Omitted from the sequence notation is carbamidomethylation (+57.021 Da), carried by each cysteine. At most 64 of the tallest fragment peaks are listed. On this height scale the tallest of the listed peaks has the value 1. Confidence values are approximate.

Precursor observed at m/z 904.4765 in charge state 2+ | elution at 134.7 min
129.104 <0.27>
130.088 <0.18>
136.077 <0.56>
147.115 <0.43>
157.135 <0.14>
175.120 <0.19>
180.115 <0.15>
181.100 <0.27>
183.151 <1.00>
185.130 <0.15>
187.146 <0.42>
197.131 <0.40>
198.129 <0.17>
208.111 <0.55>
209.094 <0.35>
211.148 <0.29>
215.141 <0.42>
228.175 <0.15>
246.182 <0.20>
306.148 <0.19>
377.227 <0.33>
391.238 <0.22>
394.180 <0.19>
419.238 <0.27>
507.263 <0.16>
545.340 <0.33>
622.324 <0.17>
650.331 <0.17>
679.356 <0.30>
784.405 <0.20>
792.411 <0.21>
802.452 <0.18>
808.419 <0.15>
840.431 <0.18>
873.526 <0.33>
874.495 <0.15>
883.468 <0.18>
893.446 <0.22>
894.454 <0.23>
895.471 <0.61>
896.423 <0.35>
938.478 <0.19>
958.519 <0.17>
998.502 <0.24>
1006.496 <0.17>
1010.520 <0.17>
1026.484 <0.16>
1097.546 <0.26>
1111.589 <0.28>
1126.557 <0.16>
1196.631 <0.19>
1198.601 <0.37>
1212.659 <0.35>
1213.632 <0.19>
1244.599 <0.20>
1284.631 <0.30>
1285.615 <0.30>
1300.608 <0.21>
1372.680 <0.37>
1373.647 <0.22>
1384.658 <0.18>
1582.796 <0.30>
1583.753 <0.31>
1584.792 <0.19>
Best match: QPPICTIDVYMIMVK
Probability correct: 99%
Chemical formula: C81H134N18O22S3
Residues whose order the peaks leave open: P3-I4, Y10-I12
Assignments:
129.104 <0.27> y1-H2O
130.088 <0.18> y1-NH3
136.077 <0.56> imm. Y
147.115 <0.43> y1
157.135 <0.14> ?
175.120 <0.19> ?
180.115 <0.15> ?
181.100 <0.27> ?
183.151 <1.00> ?
185.130 <0.15> ?
187.146 <0.42> ?
197.131 <0.40> ?
198.129 <0.17> ?
208.111 <0.55> b2-H2O
209.094 <0.35> b2-NH3
211.148 <0.29> ?
215.141 <0.42> ?
228.175 <0.15> ?
246.182 <0.20> y2
306.148 <0.19> b3-NH3
377.227 <0.33> y3
391.238 <0.22> ?
394.180 <0.19> int(VYM)
419.238 <0.27> ?
507.263 <0.16> int(VYMI)
545.340 <0.33> ?
622.324 <0.17> ?
650.331 <0.17> ?
679.356 <0.30> ?
784.405 <0.20> y6
792.411 <0.21> b7-H2O
802.452 <0.18> ?
808.419 <0.15> ?
840.431 <0.18> y14 2+
873.526 <0.33> ?
874.495 <0.15> ?
883.468 <0.18> y7
893.446 <0.22> ?
894.454 <0.23> ?
895.471 <0.61> parent-H2O 2+
896.423 <0.35> ?
938.478 <0.19> ?
958.519 <0.17> ?
998.502 <0.24> y8
1006.496 <0.17> b9-H2O
1010.520 <0.17> ?
1026.484 <0.16> ?
1097.546 <0.26> ?
1111.589 <0.28> y9
1126.557 <0.16> ?
1196.631 <0.19> ?
1198.601 <0.37> ?
1212.659 <0.35> y10
1213.632 <0.19> ?
1244.599 <0.20> ?
1284.631 <0.30> ?
1285.615 <0.30> ?
1300.608 <0.21> b11-H2O
1372.680 <0.37> y11
1373.647 <0.22> ?
1384.658 <0.18> ?
1582.796 <0.30> y13
1583.753 <0.31> ?
1584.792 <0.19> ?

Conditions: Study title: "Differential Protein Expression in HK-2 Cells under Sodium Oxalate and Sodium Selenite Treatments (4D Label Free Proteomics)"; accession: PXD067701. Sample species: Homo sapiens. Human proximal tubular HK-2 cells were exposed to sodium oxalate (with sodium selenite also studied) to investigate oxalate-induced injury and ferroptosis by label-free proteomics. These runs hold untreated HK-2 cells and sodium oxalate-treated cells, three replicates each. The sample: strain: HK-2; material: cells. Proteins were digested with trypsin. Fragmentation: HCD; instrument: Q Exactive.